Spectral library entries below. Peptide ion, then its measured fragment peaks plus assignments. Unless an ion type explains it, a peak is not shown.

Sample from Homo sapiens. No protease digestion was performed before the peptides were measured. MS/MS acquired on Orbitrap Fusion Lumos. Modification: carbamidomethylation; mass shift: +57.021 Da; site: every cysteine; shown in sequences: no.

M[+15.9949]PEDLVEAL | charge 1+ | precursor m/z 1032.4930
181.0963 170 b2-64
217.1001 108 a2
245.0952 406 b2
310.1387 196 b3-64
328.1850 92 DLV internal
340.1489 71 EDL-18 internal
342.1284 729 PED internal
358.1594 150 EDL internal
374.1368 473 b3
425.1662 393 b4-64
455.2123 390 PEDL internal
471.1528 248 b4-18
489.1635 999 b4
538.2498 572 b5-64
554.2798 235 PEDLV internal
574.2533 692 a5
584.2381 178 b5-18
602.2478 979 b5
637.3168 294 b6-64
673.3214 245 a6
701.3177 274 b6
766.3618 247 b7-64
812.3425 103 b7-18
830.3587 179 b7
837.3997 100 b8-64
901.3950 101 b8
968.4886 110 prec-64
Est. probability: 99%

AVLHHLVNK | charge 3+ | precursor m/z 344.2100
110.0712 498 imm H
129.1021 801 y1-18
130.0861 306 y1-17
143.1177 999 a2
147.1125 375 y1
171.1125 128 b2
261.1548 232 y2
350.2173 202 VLH internal
360.2242 130 y3
388.2081 279 LHH internal
430.7596 105 y7^2
473.3078 91 y4
487.2779 118 VLHH internal
610.3666 310 y5
747.4236 377 y6
Est. probability: 99%

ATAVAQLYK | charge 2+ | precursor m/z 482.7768
129.1021 759 y1-18
136.0758 87 imm Y
143.1176 82 AV-28 internal
145.0970 348 a2
147.1126 61 y1
155.0813 219 b2-18
171.1127 107 AV internal
173.0919 321 b2
226.1184 268 b3-18
244.1282 43 b3
299.1696 42 VAQ internal
310.1754 122 y2
313.1855 64 AQL internal
370.2066 53 AVAQ internal
423.2592 102 y3
534.2911 46 y4-17
551.3185 84 y4
622.3552 664 y5
721.4230 575 y6
792.4585 999 y7
893.5052 39 y8
Est. probability: 99%

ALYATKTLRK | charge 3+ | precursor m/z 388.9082
129.1022 648 y1-18
130.0859 83 y1-17
136.0757 714 imm Y
147.1123 131 y1
157.1333 550 a2
185.1280 89 b2
364.7419 75 y6-18^2
373.7475 229 y6^2
400.2596 130 y7-18^2
416.2964 88 y3
517.3440 551 y4
645.4402 246 y5
746.4883 461 y6
817.5244 956 y7
962.5745 168 y8-18
980.5860 999 y8
1093.6678 173 y9
Est. probability: 99%

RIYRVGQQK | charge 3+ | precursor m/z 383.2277
101.0709 57 imm Q
129.1021 500 y1-18
130.0860 118 y1-17
136.0753 35 imm Y
147.1125 125 y1
258.1436 48 y2-17
270.1914 68 b2
275.1701 32 y2
364.7126 28 b6-17^2
433.2544 44 b3
460.2502 39 y4
496.2868 40 y8^2
572.3287 78 b4-17
589.3548 166 b4
671.3939 46 b5-17
728.4189 49 b6-17
745.4454 412 b6
845.5076 652 a7
856.4773 182 b7-17
873.4995 859 b7
984.5355 254 b8-17
1001.5619 558 b8
1147.6658 999 prec
Est. probability: 99%